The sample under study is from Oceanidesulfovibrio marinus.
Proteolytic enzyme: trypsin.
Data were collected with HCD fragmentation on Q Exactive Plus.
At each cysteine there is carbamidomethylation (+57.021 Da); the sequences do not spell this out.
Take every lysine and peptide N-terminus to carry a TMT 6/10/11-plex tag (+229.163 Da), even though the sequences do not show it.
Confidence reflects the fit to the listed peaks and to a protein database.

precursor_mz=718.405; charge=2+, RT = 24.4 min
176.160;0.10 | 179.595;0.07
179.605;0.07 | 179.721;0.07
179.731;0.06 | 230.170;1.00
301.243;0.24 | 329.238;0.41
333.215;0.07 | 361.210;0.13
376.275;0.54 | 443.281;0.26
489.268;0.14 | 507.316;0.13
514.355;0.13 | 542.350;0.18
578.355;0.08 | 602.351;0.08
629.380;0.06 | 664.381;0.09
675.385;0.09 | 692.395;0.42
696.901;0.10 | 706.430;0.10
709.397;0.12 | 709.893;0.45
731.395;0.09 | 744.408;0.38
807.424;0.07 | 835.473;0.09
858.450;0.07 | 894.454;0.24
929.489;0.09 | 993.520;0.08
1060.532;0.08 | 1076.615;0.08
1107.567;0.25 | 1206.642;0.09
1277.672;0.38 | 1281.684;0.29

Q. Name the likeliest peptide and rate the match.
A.
1. VNVSDNAMK	secure, 99%

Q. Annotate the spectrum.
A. whole tag 230.170 | a_1+ 301.243 | b_1+ 329.238 | y_1+ 376.275 | b_2+ 443.281 | y_2+ 507.316 | a_3+ 514.355 | b_3+ 542.350 | y_3+ 578.355 | b_4+ 629.380 | y_4+ 692.395 | precursor-H2O++ 709.397 | precursor-NH3++ 709.893 | b_5+ 744.408 | y_5+ 807.424 | b_6+ 858.450 | y_6+ 894.454 | b_7+ 929.489 | y_7+ 993.520 | b_8+ 1060.532 | y_8+ 1107.567

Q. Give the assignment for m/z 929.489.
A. The annotation at m/z 929.489 is b_7+, which stands for the first 7 residues (VNVSDNA), charge 1+.

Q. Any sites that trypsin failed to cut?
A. The peptide contains none.